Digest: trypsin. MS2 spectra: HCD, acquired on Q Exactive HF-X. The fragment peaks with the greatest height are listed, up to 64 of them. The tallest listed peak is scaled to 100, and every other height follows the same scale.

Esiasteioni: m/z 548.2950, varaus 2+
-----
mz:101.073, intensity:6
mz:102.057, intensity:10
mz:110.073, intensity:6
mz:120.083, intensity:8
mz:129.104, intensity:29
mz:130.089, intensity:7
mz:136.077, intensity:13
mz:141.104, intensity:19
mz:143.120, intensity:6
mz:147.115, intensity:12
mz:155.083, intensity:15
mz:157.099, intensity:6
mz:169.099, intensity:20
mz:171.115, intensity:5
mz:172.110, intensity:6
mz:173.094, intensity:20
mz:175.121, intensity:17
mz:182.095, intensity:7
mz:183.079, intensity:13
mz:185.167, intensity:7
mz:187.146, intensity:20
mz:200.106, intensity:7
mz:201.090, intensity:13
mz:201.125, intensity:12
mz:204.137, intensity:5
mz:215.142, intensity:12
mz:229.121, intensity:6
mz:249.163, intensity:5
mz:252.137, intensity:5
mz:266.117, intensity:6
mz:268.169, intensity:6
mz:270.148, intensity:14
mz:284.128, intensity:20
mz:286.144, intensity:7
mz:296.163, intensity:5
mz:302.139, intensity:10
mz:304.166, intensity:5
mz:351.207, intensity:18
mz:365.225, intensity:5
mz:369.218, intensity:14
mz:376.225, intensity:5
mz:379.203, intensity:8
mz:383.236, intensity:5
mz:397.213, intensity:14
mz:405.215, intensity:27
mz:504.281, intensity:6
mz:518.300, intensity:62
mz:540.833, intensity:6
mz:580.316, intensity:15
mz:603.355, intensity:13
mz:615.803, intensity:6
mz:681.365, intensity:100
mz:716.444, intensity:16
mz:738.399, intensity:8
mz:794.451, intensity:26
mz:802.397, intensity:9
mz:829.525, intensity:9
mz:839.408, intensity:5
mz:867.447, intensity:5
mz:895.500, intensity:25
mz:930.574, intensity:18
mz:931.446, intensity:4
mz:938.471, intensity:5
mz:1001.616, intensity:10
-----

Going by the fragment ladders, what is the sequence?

Precursor: m/z 548.2950; charge: 2+; neutral mass: 1094.575 Da.

y series, C-terminal end first, starting from the mass of water plus a proton (19.018):
y1 175.121: +156.103 = R
y2 304.166: +129.045 = E
y3 405.215: +101.049 = T
y4 518.300: +113.085 = L/I
y5 681.365: +163.065 = Y
y6 794.451: +113.086 = L/I
y7 895.500: +101.049 = T
Delta (MH+ - last y): 200.08 = a gap, perhaps A + E

From the N-terminus, the b series, with one proton (1.007) as its origin:
b2 201.090: +200.083 = a gap, perhaps A + E
b3 302.139: +101.049 = T

Sequence with mass gaps: [200.083 Da]TLYLTER. I and L are not distinguished.

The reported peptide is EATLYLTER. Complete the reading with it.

200.083 = EA (calculated 200.080)
The peptide's calculated mass is 1094.561 Da.

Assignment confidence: 0.99
Annotated peaks:
- a1, 102.057
- Imm-Y, 136.077
- a2, 173.094
- y1, 175.121
- b2-H2O, 183.079
- TL-CO internal, 187.146
- b2, 201.090
- TL internal, 215.142
- b3-H2O, 284.128
- b3, 302.139
- y2, 304.166
- b4-H2O, 397.213
- y3, 405.215
- y4, 518.300
- y5, 681.365
- y6, 794.451
- y7, 895.500